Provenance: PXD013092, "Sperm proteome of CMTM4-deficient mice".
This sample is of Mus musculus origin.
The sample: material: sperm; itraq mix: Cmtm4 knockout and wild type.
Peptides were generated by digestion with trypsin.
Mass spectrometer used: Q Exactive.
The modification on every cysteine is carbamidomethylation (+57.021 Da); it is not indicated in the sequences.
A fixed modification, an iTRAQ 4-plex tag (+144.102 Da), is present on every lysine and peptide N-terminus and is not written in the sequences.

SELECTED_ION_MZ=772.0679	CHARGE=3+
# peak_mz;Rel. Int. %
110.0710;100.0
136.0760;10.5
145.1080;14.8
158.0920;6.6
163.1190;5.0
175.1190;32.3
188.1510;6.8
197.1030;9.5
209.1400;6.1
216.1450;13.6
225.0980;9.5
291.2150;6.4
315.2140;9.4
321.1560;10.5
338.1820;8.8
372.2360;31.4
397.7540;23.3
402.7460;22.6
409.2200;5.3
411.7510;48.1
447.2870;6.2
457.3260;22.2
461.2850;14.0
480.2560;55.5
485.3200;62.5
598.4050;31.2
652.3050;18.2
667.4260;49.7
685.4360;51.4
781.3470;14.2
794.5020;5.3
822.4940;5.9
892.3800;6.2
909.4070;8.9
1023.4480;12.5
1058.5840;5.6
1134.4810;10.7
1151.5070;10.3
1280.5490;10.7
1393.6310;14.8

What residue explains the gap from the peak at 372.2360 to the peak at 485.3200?
The two peaks differ by 113.0840; this matches leucine or isoleucine (L/I), residue mass 113.0841.

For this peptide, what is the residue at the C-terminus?
Residue: arginine (R).

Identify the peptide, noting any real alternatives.
AVGLISHVLEQNQEGDAAYR, 99%

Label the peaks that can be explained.
y1 175.12, y2 338.18, y3 409.22, y4 480.26, y6 652.31, y7 781.35, y8 909.41, y9 1023.45, y10 1151.51, y11 1280.55, y12 1393.63, b1 216.15, b2 315.21, b3 372.24, b4 485.32, b5 598.41, b6 685.44, b7 822.49, b7^2 411.75, b8^2 461.29, y1-17 158.09, y2-17 321.16, y8-17 892.38, y10-17 1134.48, b6-18 667.43, b7-18^2 402.75, a1 188.15, a4 457.33, a7 794.50, internal SH-28 197.10, internal SH 225.10, imm(H) 110.07, imm(Y) 136.08, intact tag 145.11

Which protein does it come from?
Methylglutaconyl-CoA hydratase, mitochondrial (Auh, Q9JLZ3), residues 225 to 244.

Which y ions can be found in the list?
y1, y2, y3, y4, y6, y7, y8, y9, y10, y11 and y12.

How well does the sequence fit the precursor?
Since the calculated m/z is 772.0684, the error works out to -0.7 ppm.